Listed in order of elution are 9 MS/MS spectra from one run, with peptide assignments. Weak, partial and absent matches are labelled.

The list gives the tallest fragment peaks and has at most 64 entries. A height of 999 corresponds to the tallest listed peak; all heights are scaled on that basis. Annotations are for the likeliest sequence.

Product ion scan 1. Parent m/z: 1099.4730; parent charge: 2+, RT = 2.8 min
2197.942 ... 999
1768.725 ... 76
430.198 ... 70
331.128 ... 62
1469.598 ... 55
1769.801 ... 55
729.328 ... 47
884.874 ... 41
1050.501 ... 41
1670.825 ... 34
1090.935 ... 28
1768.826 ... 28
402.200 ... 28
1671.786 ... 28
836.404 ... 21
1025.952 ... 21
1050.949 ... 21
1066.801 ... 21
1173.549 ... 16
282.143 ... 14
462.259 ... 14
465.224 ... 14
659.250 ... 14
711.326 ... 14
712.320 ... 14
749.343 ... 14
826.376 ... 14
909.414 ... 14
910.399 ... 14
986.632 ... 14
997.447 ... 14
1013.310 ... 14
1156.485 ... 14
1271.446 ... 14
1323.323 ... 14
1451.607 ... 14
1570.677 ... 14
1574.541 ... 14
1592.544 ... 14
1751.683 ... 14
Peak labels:
m/z 462.259: y4
m/z 1469.598: y13
m/z 1570.677: y14
m/z 1768.725: y16
m/z 884.874: y16 2+
m/z 331.128: b3
m/z 430.198: b4
m/z 729.328: b7
m/z 1025.952: b19 2+
m/z 1173.549: y11-H3PO4
m/z 1451.607: y13-H2O
m/z 711.326: b7-H2O
m/z 712.320: b7-NH3
m/z 909.414: b9-H2O
m/z 910.399: b9-NH3
m/z 402.200: a4
m/z 1050.501: parent-H3PO4 2+
m/z 2197.942: parent
Likeliest peptide: SENVPTTPTPDAES[+79.9663]ETSKVE
Estimated probability: 0.50
Not ruled out: SENVPTTPTPDAESET[+79.9663]SKVE, 0.25; SENVPTTPT[+79.9663]PDAESETSKVE, 0.05
The site of the modification is ambiguous.
Neutral mass: 2196.931 Da

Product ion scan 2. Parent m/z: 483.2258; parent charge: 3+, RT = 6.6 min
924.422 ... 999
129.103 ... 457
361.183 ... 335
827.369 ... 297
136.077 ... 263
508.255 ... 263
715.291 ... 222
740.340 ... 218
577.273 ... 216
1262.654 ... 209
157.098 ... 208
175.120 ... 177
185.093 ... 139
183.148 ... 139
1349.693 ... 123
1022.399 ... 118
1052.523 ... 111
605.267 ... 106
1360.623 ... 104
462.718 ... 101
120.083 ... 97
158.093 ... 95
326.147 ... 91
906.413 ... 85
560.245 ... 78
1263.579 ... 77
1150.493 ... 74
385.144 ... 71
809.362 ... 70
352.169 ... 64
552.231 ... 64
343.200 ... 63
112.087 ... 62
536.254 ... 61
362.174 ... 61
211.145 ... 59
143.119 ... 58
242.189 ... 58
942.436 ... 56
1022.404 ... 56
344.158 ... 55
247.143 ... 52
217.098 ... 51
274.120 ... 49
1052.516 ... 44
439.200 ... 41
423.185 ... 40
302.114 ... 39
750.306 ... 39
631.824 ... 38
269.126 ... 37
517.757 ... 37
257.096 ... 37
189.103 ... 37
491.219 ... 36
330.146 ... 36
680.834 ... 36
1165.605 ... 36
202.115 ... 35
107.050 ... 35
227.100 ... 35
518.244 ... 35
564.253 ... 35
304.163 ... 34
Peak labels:
m/z 175.120: y1
m/z 304.163: y2
m/z 361.183: y3
m/z 508.255: y4
m/z 1022.399: y8
m/z 1150.493: y9
m/z 1263.579: y10
m/z 1360.623: y11
m/z 185.093: b2
m/z 158.093: y1-NH3
m/z 344.158: y3-NH3
m/z 577.273: y5-H3PO4
m/z 740.340: y6-H3PO4
m/z 827.369: y7-H3PO4
m/z 924.422: y8-H3PO4
m/z 462.718: y8-H3PO4 2+
m/z 1052.516: y9-H3PO4
m/z 1165.605: y10-H3PO4
m/z 1262.654: y11-H3PO4
m/z 631.824: y11-H3PO4 2+
m/z 157.098: a2
m/z 183.148: internal-PI-CO
m/z 211.145: internal-PI
m/z 112.087: imm R-NH3
m/z 120.083: imm F
m/z 136.077: imm Y
Likeliest peptide: SPIKPSYS[+79.9663]FGER
Estimated probability: 0.98
Not ruled out: none
Precursor mass error: +0.8 ppm
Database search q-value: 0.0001
Neutral mass: 1446.656 Da

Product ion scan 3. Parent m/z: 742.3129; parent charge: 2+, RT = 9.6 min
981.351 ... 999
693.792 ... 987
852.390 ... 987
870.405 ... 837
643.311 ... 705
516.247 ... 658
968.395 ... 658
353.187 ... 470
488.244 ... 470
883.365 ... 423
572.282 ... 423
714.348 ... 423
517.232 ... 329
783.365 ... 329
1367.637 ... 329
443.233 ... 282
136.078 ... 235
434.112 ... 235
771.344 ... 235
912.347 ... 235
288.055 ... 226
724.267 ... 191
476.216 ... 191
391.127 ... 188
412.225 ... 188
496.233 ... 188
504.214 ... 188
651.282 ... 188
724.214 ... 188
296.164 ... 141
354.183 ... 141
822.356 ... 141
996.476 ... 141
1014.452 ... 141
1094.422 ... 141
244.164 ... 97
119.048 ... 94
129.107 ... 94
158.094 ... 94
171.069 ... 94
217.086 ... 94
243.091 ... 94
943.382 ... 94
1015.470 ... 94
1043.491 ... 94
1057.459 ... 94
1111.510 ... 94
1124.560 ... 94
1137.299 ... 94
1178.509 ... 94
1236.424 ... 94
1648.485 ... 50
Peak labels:
m/z 443.233: y4
m/z 572.282: y5
m/z 643.311: y6
m/z 714.348: y7
m/z 968.395: y9
m/z 651.282: y12 2+
m/z 296.164: b3
m/z 353.187: b4
m/z 516.247: b5
m/z 912.347: b9
m/z 158.094: y1-NH3
m/z 783.365: y8-H3PO4
m/z 870.405: y9-H3PO4
m/z 517.232: y10-H3PO4 2+
m/z 1057.459: b11-H3PO4
m/z 136.078: imm Y
Likeliest peptide: [-17.0265]-QALGYSS[+79.9663]AAENGPR
Estimated probability: 0.90
Not ruled out: [-17.0265]-QALGYS[+79.9663]SAAENGPR, 0.05
The site of the modification is ambiguous.
Precursor mass error: -1.9 ppm
Neutral mass: 1482.611 Da

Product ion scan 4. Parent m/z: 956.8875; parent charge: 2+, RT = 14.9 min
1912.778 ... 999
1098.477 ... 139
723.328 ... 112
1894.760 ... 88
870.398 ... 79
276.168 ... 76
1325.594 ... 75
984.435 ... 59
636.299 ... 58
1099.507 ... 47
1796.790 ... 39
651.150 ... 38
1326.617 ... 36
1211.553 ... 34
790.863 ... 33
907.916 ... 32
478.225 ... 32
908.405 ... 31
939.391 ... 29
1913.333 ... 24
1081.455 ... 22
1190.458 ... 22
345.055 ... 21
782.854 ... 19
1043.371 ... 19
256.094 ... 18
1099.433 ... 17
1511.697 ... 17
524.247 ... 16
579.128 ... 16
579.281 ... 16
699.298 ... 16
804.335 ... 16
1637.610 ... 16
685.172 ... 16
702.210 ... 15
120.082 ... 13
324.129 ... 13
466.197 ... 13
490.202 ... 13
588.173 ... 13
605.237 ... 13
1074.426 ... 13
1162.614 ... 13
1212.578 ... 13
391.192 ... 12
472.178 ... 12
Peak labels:
m/z 276.168: y2
m/z 391.192: y3
m/z 478.225: y4
m/z 579.281: y5
m/z 636.299: y6
m/z 723.328: y7
m/z 870.398: y8
m/z 984.435: y9
m/z 1098.477: y10
m/z 1211.553: y11
m/z 1325.594: y12
m/z 1511.697: y14
m/z 588.173: b5
m/z 702.210: b6
m/z 1043.371: b9
m/z 1190.458: b10
m/z 1637.610: b15
m/z 1081.455: y10-NH3
m/z 790.863: y15-H3PO4 2+
m/z 490.202: b5-H3PO4
m/z 907.916: parent-H3PO4 2+
m/z 1912.778: parent
m/z 120.082: imm F
Likeliest peptide: FSS[+79.9663]GENLNNFSGTSDTR
Estimated probability: 0.65
Not ruled out: FS[+79.9663]SGENLNNFSGTSDTR, 0.35
The site of the modification is ambiguous.
Neutral mass: 1911.760 Da

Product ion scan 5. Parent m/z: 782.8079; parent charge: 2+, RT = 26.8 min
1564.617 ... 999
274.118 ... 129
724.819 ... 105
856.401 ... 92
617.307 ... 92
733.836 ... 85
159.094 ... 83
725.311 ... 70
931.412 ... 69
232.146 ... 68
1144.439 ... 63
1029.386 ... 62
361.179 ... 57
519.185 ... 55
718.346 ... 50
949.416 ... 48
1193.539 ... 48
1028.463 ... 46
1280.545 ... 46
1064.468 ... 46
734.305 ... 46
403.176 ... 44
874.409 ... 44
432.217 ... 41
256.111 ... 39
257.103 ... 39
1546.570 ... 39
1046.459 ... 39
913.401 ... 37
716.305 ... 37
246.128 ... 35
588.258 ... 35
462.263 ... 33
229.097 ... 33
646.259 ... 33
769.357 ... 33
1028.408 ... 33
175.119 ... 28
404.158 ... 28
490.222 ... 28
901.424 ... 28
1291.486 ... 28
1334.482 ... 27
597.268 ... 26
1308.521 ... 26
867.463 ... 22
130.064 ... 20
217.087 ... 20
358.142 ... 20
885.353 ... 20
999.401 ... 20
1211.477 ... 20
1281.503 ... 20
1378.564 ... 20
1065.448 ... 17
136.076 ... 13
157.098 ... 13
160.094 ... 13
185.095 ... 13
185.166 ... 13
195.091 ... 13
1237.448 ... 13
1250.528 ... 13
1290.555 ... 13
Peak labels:
m/z 175.119: y1
m/z 361.179: y3
m/z 432.217: y4
m/z 617.307: y6
m/z 718.346: y7
m/z 885.353: y8
m/z 1029.386: y10
m/z 1144.439: y11
m/z 1291.486: y12
m/z 646.259: y12 2+
m/z 274.118: b2
m/z 874.409: y9-H3PO4
m/z 931.412: y10-H3PO4
m/z 1046.459: y11-H3PO4
m/z 1193.539: y12-H3PO4
m/z 597.268: y12-H3PO4 2+
m/z 1280.545: y13-H3PO4
m/z 256.111: b2-H2O
m/z 403.176: b3-H2O
m/z 246.128: a2
m/z 159.094: imm W
Likeliest peptide: WSFDGSS[+79.9663]TGQAEGR
Estimated probability: 0.80
Not ruled out: WSFDGS[+79.9663]STGQAEGR, 0.15
The site of the modification is ambiguous.
Neutral mass: 1563.601 Da

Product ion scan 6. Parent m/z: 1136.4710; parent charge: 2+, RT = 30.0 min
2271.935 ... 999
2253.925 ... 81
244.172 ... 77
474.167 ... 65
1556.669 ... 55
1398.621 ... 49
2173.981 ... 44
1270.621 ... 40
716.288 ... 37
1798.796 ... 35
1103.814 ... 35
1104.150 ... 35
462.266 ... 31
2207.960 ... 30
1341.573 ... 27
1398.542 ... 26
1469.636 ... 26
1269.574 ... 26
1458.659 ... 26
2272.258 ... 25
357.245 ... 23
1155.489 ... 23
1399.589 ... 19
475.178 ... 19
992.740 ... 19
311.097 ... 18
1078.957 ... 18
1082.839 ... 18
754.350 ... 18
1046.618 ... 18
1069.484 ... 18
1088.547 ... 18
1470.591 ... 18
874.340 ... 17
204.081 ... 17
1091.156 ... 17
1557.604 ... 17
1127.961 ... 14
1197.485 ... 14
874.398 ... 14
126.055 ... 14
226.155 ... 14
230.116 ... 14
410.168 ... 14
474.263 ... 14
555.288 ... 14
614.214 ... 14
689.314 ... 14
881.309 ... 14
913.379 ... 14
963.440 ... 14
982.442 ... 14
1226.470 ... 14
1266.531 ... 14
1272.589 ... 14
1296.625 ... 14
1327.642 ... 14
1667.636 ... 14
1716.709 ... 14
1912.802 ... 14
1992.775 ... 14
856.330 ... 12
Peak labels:
m/z 244.172: y2
m/z 754.350: y6
m/z 1155.489: y10
m/z 1341.573: y12
m/z 1398.621: y13
m/z 1469.636: y14
m/z 1556.669: y15
m/z 1798.796: y17
m/z 474.167: b3
m/z 226.155: y2-H2O
m/z 1266.531: y11-H2O
m/z 1458.659: y15-H3PO4
m/z 913.379: b8-H2O
m/z 1399.589: b13-H2O
m/z 1667.636: b15-H2O
m/z 1716.709: b16-H3PO4
m/z 1127.961: parent-NH3 2+
Likeliest peptide: M[+15.9949]YYLESAGGEGDQTS[+79.9663]ETIPK
Estimated probability: 0.55
Not ruled out: M[+15.9949]YYLESAGGEGDQTSET[+79.9663]IPK, 0.35
The site of the modification is ambiguous.
Neutral mass: 2270.927 Da

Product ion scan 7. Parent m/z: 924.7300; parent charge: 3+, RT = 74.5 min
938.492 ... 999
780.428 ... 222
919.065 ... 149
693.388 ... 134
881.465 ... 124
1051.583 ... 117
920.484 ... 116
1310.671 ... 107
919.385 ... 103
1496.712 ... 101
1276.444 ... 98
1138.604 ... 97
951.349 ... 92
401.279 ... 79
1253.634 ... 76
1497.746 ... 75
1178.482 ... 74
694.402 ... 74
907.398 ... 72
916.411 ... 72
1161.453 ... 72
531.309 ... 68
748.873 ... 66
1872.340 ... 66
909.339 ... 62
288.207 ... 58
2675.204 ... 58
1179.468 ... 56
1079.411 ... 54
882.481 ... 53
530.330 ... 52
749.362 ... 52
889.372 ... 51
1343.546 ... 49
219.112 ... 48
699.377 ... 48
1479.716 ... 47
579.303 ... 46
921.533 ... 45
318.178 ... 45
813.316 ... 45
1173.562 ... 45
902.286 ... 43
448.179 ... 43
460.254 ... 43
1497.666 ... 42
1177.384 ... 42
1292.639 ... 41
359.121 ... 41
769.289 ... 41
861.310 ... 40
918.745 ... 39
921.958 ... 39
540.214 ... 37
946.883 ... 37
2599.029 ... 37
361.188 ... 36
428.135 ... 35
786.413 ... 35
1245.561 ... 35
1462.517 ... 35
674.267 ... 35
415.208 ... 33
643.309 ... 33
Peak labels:
m/z 288.207: y2
m/z 401.279: y3
m/z 530.330: y4
m/z 693.388: y5
m/z 780.428: y6
m/z 881.465: y7
m/z 938.492: y8
m/z 1051.583: y9
m/z 1138.604: y10
m/z 1253.634: y11
m/z 1310.671: y12
m/z 1496.712: y14
m/z 748.873: y14 2+
m/z 902.286: b8
m/z 1177.384: b10
m/z 1276.444: b11
m/z 1462.517: b13
m/z 920.484: y8-H2O
m/z 1292.639: y12-H2O
m/z 1479.716: y14-NH3
m/z 448.179: b4-H3PO4
m/z 951.349: b9-H3PO4
m/z 1079.411: b10-H3PO4
m/z 1178.482: b11-H3PO4
m/z 919.065: parent-NH3 3+
m/z 359.121: internal-GEGD
Likeliest peptide: TNYS[+79.9663]GPSDM[+15.9949]QVGEGDSLGTSYEILR
Estimated probability: 0.40
Not ruled out: T[+79.9663]NYSGPSDM[+15.9949]QVGEGDSLGTSYEILR, 0.35; TNYSGPS[+79.9663]DM[+15.9949]QVGEGDSLGTSYEILR, 0.20
The site of the modification is ambiguous.
Neutral mass: 2771.168 Da

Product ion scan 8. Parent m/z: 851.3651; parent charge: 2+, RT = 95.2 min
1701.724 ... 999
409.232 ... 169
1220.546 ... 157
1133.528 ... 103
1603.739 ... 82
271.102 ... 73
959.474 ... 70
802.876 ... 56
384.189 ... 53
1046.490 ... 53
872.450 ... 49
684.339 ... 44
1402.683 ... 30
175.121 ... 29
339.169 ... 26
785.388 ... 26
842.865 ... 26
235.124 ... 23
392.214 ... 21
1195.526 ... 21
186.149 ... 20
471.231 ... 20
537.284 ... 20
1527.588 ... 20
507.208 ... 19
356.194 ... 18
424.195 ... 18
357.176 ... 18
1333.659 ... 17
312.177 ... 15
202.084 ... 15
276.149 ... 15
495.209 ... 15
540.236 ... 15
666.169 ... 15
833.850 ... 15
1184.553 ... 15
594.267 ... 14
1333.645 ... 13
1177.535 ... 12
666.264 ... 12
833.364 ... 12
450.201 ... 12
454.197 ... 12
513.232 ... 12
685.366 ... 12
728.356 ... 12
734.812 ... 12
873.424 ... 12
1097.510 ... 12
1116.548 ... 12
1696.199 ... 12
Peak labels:
m/z 175.121: y1
m/z 312.177: y2
m/z 409.232: y3
m/z 537.284: y4
m/z 872.450: y7
m/z 959.474: y8
m/z 1046.490: y9
m/z 1133.528: y10
m/z 1220.546: y11
m/z 1333.645: y12
m/z 202.084: b2
m/z 1527.588: b14
m/z 471.231: y8-H2O 2+
m/z 1402.683: y13-H3PO4
m/z 271.102: b3-H3PO4
m/z 384.189: b4-H3PO4
m/z 1195.526: b12-H3PO4
m/z 842.865: parent-NH3 2+
m/z 1701.724: parent
Likeliest peptide: SNS[+79.9663]LSSSSSTFQPHR
Estimated probability: 0.80
Not ruled out: S[+79.9663]NSLSSSSSTFQPHR, 0.20
The site of the modification is ambiguous.
Neutral mass: 1700.716 Da

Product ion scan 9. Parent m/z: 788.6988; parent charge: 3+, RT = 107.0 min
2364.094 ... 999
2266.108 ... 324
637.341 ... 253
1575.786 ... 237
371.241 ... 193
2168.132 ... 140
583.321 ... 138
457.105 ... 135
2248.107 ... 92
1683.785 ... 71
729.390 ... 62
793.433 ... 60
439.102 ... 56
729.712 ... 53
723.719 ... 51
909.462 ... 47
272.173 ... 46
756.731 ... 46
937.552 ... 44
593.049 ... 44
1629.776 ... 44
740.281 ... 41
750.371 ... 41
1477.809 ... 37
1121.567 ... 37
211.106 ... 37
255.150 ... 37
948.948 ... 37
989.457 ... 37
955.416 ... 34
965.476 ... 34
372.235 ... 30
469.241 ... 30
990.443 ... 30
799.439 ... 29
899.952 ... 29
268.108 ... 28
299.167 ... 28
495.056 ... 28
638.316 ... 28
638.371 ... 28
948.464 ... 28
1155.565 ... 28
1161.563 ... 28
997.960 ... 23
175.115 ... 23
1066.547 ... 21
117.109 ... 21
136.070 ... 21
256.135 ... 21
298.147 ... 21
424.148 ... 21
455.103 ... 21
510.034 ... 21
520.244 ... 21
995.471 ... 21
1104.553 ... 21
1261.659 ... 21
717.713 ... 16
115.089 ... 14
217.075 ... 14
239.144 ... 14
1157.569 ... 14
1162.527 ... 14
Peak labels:
m/z 272.173: y2
m/z 371.241: y3
m/z 583.321: y5
m/z 1629.776: y15
m/z 469.241: y4-NH3
m/z 637.341: b7-H3PO4
m/z 1121.567: b13-H3PO4
m/z 1683.785: b17-H3PO4
m/z 2364.094: parent
Likeliest peptide: VGSRPGT[+79.9663]PGGVSSRPQT[+79.9663]PDVPR
Estimated probability: 0.45
Not ruled out: VGS[+79.9663]RPGTPGGVSSRPQT[+79.9663]PDVPR, 0.35
The site of the modification is ambiguous.
Neutral mass: 2363.075 Da

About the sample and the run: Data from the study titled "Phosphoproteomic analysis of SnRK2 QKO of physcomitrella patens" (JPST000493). The study looks for phosphoproteins that act downstream of SnRK2 protein kinases in abscisic acid (ABA) signalling in the moss Physcomitrella patens. Phosphoproteomes of a SnRK2 quadruple knockout mutant were measured by label-free LC-MS/MS, presumably alongside wild type. Experimental condition: organism: Physcomitrella patens. Cleavage enzyme: trypsin. Measurements were performed with TripleTOF 5600 as the instrument.